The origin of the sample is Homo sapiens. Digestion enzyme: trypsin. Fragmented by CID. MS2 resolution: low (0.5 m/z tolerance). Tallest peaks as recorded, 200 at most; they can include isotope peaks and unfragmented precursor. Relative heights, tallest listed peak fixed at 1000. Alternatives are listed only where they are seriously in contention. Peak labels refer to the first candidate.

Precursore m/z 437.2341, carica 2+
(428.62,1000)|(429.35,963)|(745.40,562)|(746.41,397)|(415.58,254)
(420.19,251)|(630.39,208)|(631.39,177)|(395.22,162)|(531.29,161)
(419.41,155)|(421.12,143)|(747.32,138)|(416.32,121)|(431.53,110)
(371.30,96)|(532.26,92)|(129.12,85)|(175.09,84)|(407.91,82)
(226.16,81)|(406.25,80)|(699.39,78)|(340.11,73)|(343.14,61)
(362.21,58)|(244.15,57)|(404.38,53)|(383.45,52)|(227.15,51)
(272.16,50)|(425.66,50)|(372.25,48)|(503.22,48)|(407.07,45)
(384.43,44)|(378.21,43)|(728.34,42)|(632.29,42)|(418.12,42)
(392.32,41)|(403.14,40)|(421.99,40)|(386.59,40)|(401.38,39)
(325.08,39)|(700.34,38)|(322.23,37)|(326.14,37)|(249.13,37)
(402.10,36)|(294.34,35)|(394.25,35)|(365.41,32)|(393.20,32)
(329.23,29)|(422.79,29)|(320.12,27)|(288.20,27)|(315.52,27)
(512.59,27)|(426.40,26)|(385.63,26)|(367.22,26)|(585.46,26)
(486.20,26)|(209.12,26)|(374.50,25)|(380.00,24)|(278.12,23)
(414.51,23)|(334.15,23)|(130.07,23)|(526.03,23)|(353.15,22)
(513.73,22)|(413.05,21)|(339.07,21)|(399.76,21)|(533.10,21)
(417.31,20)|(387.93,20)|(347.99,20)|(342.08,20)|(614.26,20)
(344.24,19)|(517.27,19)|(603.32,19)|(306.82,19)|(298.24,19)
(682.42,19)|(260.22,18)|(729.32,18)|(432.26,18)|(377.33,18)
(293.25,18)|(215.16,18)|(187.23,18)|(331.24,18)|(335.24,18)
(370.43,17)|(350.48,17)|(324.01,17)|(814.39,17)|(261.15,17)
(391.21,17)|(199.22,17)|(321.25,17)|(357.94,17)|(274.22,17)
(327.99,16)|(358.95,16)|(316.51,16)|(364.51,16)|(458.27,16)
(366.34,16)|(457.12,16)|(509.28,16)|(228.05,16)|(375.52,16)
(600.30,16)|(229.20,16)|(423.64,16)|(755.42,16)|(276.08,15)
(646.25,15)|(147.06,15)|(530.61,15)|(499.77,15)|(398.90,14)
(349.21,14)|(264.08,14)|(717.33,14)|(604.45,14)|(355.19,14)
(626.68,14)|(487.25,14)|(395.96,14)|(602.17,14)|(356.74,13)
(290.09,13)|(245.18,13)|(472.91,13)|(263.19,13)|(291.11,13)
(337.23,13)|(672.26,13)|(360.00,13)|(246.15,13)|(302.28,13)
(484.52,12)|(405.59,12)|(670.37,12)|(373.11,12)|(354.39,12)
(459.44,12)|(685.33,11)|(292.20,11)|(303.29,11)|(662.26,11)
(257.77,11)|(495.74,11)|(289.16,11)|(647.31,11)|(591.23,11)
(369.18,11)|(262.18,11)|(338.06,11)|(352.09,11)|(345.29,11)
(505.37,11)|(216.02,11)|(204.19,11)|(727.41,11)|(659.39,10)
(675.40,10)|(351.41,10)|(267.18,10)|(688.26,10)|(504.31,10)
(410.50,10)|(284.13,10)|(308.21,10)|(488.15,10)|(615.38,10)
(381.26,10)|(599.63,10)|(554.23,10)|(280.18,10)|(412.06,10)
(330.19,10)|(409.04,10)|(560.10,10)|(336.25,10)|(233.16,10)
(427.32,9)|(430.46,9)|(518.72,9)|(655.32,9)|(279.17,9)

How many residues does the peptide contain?
7 residues in total.

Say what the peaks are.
{"175.09": "y1", "371.30": "y3", "531.29": "y4", "630.39": "y5", "745.40": "y6", "244.15": "b2", "343.14": "b3", "503.22": "b4", "699.39": "b6", "728.34": "y6-NH3", "226.16": "b2-H2O", "486.20": "b4-NH3", "428.62": "precursor-H2O(2+)", "504.31": "b4 13C", "700.34": "b6 13C", "729.32": "y6-NH3 13C"}

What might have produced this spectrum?
KDVC[Carbamidomethyl]PVR
P(correct): 0.98

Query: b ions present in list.
b2, b3, b4 and b6.

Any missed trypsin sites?
The sequence shows 1: after K1.